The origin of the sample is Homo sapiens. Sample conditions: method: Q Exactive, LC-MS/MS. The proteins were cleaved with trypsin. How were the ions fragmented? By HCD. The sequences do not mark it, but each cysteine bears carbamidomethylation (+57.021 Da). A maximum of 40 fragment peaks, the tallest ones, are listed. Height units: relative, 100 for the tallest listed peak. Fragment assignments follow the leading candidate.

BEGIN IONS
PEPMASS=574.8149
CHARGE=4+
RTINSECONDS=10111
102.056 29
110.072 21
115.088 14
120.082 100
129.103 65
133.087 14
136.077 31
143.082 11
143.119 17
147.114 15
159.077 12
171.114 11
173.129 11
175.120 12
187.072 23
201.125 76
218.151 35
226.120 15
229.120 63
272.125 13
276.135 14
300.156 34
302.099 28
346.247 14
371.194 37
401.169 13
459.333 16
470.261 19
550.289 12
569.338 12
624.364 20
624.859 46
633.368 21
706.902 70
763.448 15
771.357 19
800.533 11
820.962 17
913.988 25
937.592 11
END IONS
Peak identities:
147.114	y1
218.151	y2
346.247	y3
459.333	y4
800.533	y7
937.592	y8
569.338	y10 2+
633.368	y11 2+
706.902	y12 2+
763.448	y13 2+
820.962	y14 2+
913.988	y16 2+
229.120	b2
300.156	b3
371.194	b4
470.261	b5
771.357	b8
129.103	y1-H2O
624.364	y11-H2O 2+
624.859	y11-NH3 2+
201.125	a2
115.088	int AA-CO
143.082	int AA
143.119	int AV-CO
159.077	int GE-CO
171.114	int AV
187.072	int GE
272.125	int EAA
276.135	int FQ
302.099	int GED
401.169	int VGED
102.056	imm. E
110.072	imm. H
120.082	imm. F
Best candidate: VEAAVGEDLFQEAHEVILKAK
Reliability: almost certain, 99%
Modifications: none | Molecular formula: C103H166N26O33 | Theoretical neutral mass: 2295.2111 Da | Backbone bonds with an ion: 15 of 20 | Taxon: Homo sapiens | Order not shown by the fragments: V1-E2, G6-E7, E12-A13, E15-I17